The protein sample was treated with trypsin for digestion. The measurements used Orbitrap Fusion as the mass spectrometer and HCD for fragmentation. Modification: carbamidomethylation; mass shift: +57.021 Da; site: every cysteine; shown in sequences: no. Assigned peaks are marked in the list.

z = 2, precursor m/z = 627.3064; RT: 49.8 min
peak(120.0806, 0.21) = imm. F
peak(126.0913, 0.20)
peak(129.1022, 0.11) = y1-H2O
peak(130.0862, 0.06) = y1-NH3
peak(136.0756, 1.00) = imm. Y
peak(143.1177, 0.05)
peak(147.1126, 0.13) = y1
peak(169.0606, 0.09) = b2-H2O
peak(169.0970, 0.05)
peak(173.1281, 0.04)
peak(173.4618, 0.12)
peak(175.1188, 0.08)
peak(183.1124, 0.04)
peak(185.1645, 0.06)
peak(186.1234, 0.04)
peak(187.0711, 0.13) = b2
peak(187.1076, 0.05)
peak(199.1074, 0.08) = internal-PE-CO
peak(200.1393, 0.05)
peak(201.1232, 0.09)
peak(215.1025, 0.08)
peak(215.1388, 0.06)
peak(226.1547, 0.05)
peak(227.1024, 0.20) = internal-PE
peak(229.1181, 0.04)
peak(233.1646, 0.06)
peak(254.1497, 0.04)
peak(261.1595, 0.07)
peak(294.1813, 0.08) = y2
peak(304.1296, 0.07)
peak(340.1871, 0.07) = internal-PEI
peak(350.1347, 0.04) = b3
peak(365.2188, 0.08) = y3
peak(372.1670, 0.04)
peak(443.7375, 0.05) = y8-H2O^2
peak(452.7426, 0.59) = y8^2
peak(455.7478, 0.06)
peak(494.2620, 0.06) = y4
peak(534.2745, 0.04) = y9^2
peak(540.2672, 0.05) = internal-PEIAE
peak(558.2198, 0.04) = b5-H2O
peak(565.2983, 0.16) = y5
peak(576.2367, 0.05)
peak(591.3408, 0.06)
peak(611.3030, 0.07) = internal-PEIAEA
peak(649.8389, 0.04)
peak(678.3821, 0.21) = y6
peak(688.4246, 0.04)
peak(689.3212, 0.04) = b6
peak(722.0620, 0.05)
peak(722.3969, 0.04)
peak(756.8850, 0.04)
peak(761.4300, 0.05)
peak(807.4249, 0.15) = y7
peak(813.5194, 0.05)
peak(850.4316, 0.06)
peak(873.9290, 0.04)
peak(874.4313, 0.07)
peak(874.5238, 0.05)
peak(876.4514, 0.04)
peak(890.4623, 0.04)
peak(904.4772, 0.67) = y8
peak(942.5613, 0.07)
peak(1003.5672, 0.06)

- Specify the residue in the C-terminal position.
  Lysine (K)

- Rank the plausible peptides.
  EGYPEIAEAFK (0.99)

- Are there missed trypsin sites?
  It has none.

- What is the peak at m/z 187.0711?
  That's b2 at m/z 187.0711, in other words the first 2 residues (EG), charge 1+.

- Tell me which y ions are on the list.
  y1, y2, y3, y4, y5, y6, y7, y8 and y9.

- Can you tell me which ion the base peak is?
  The signal at m/z 136.0756 corresponds to imm. Y, namely the immonium ion of tyrosine.